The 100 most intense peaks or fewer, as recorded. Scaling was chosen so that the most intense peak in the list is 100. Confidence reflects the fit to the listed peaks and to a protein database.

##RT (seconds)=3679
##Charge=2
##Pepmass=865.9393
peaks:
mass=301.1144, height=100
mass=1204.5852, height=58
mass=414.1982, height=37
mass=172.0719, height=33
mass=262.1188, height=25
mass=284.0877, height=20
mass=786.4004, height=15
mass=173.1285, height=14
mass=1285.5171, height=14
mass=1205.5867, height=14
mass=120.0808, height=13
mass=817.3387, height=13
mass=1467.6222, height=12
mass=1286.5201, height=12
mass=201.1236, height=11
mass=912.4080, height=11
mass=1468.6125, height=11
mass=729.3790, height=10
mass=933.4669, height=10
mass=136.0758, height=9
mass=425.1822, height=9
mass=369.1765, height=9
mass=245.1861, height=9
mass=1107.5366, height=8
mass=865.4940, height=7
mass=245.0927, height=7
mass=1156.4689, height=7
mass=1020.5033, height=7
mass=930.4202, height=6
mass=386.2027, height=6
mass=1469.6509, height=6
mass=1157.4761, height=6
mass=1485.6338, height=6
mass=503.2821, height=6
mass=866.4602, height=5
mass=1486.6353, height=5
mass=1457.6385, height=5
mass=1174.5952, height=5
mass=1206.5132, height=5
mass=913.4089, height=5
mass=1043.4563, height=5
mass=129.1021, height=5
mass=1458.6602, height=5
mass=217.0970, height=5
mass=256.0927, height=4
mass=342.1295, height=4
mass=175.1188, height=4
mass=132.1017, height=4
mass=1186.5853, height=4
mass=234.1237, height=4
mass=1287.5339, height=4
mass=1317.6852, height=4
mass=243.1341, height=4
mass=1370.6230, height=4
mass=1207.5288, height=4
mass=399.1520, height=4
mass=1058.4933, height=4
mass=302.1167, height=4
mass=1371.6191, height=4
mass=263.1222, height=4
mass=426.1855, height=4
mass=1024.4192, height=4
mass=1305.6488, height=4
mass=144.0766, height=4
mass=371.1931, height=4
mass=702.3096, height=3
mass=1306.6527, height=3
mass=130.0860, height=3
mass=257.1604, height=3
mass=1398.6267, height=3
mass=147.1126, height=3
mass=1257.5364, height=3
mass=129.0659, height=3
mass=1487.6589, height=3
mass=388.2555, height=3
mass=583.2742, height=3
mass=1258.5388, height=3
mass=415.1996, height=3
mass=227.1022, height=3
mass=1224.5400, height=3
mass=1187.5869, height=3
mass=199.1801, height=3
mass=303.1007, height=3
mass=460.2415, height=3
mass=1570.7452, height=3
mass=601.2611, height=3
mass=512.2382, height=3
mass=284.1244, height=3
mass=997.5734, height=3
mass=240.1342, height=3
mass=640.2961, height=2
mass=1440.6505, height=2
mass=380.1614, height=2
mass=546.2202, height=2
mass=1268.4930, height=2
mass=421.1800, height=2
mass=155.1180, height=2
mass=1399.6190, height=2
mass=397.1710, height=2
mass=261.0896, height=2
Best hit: (carb)-QELLPSSFGPEDLQK
Certainty: highly likely
Not ruled out: nothing close
Elemental formula: C76H119N19O27; Calculated mass: 1729.8523 Da; Precursor mass error: +6.8 ppm; Explained intensity: 51%; Bond coverage: 12 of 14; Protein: Cytidine deaminase (CDA, P32320); Residues: 130-144; Measured neutral mass: 1729.864 Da
Explained peaks: b2 = 301.11, y11 = 1204.59, b3 = 414.20, b1 = 172.07, b2-NH3 = 284.09, y7 = 786.40, y11 M+1 = 1205.59, Imm-F = 120.08, y6 = 729.38, y8 = 933.47, y10 = 1107.54, y9 = 1020.50, a3 = 386.20, y4 = 503.28, y1-H2O = 129.10, int. PED = 342.13, y11-H2O = 1186.59, int. EL = 243.13, int. GPED = 399.15, b2 M+1 = 302.12, a1 = 144.08, y1-NH3 = 130.09, y2-H2O = 257.16, y1 = 147.11, y3 = 388.26, int. PEDLQ = 583.27, b3 M+1 = 415.20, int. PE = 227.10, y11-H2O M+1 = 1187.59, int. GPE = 284.12, b3-NH3 = 397.17

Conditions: Derived from Homo sapiens. Dissociation method: HCD.